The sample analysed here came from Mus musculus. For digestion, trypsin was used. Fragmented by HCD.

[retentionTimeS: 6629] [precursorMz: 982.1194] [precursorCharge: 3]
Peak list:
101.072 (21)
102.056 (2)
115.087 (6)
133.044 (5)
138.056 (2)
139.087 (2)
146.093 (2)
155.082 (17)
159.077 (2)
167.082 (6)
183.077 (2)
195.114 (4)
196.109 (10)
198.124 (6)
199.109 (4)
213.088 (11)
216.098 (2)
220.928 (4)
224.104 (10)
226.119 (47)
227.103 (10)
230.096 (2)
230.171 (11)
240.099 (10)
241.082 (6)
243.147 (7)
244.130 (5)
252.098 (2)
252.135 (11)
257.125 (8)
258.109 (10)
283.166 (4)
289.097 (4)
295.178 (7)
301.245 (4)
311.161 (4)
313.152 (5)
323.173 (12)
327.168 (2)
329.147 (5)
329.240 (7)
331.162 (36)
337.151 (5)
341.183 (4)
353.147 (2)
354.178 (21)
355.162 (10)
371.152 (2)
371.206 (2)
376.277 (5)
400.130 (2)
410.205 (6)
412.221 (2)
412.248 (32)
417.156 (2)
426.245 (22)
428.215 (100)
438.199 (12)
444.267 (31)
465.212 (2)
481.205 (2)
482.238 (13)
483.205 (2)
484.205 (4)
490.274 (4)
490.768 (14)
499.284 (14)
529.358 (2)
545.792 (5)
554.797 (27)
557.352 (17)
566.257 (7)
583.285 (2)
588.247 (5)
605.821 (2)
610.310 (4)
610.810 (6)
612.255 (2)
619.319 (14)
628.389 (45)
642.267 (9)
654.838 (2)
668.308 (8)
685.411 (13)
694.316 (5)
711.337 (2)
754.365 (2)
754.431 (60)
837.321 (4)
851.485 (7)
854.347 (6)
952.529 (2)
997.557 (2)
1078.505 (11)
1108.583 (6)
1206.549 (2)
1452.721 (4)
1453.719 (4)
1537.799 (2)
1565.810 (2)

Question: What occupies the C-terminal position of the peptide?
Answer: The residue is serine (S).

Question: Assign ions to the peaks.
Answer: 331.162 -> y4 | 428.215 -> y5 | 588.247 -> y6 | 329.240 -> b1 | 444.267 -> b2 | 557.352 -> b3 | 628.389 -> b4 | 685.411 -> b5 | 1078.505 -> b8 | 159.077 -> y2-H2O | 216.098 -> y3-H2O | 313.152 -> y4-H2O | 410.205 -> y5-H2O | 754.431 -> b6-H3PO4 | 851.485 -> b7-H3PO4 | 1108.583 -> b9-H3PO4 | 1452.721 -> b13-H3PO4 | 1565.810 -> b14-H3PO4 | 301.245 -> a1 | 529.358 -> a3 | 226.119 -> int(PGA) | 252.135 -> int(PPG) | 323.173 -> int(PPGA) | 329.147 -> int(QEA) | 337.151 -> int(PEQ-H2O) | 354.178 -> int(PQQ) | 355.162 -> int(PEQ) | 417.156 -> int(QQC[+57.0215]) | 438.199 -> int(PDPQ) | 482.238 -> int(PQQQ) | 483.205 -> int(QC[+57.0215]PP) | 484.205 -> int(PEQE) | 566.257 -> int(PDPQQ) | 642.267 -> int(PQQQC[+57.0215]) | 694.316 -> int(PDPQQQ) | 101.072 -> immonium Q | 102.056 -> immonium E | 133.044 -> immonium C(cam) | 230.171 -> intact tag | 1453.719 -> b13-H3PO4 isotope

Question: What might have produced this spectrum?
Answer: [+229.1629]-VDLAGS[+79.9663]PEQEASGLPDPQQQC[+57.0215]PPGAS, very high, 99%

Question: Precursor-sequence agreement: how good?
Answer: The calculated m/z is 982.1126, so the error is +6.9 ppm.

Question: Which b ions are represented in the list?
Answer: b1, b2, b3, b4, b5 and b8.

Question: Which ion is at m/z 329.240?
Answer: What appears at m/z 329.240 is b1, namely the first residue (V), charge 1+.